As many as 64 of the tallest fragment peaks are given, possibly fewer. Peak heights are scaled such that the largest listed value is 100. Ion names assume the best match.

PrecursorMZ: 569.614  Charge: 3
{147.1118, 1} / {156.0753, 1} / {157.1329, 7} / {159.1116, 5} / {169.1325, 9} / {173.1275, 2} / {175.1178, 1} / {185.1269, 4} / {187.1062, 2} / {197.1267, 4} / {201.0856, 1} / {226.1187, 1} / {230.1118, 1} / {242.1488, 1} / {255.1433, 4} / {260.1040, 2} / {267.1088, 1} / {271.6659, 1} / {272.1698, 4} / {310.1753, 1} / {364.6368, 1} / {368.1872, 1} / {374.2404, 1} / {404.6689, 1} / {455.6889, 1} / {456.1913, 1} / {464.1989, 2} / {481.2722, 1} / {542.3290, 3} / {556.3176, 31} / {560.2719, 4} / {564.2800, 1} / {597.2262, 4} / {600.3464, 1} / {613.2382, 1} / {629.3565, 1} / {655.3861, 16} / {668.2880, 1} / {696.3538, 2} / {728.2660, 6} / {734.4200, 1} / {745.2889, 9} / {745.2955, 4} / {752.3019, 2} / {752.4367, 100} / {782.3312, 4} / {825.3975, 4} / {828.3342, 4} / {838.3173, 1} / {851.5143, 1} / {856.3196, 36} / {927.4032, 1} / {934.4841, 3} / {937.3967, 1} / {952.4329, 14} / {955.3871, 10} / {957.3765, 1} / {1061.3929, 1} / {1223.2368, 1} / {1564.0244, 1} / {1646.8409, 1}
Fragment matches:
175.1178	y1+ +R
272.1698	y2+ +P
556.3176	y5+ +GNI
655.3861	y6+ +V
752.4367	y7+ +P
851.5143	y8+ +V
260.1040	b2+ +MQ
613.2382	b5+ +EHS
728.2660	b6+ +D
364.6368	b6++
856.3196	b7+ +Q
955.3871	b8+ +V
255.1433	y2-NH3+
838.3173	b7-H2O+
169.1325	int VP-CO
197.1267	int VP
267.1088	int EH
481.2722	int PVGNI
Best hit: MQEHSDQVPVGNIPR, probability 0.99
Mods: none
Explained intensity: 68%
Bonds covered: 9 of 14
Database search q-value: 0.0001
From protein: DNA replication licensing factor MCM7 (MCM7, P33993)
Taxon: Homo sapiens
Precursor neutral mass: 1705.820 Da

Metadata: Sample: Homo sapiens. Experimental condition: strain: HCT116; material: cells; treatment: doxorubicin and biotin; dose: doxorubicin 1 µM; biotin 50 µM; time: 24 h; medium: McCoy's 5A with dialyzed FBS; extract: streptavidin enrichment of biotinylated proteins. Protein cleavage by trypsin. Instrument: Q Exactive. The peak lists were processed by MaxQuant, which moves fragments of known charge to their 1+ m/z.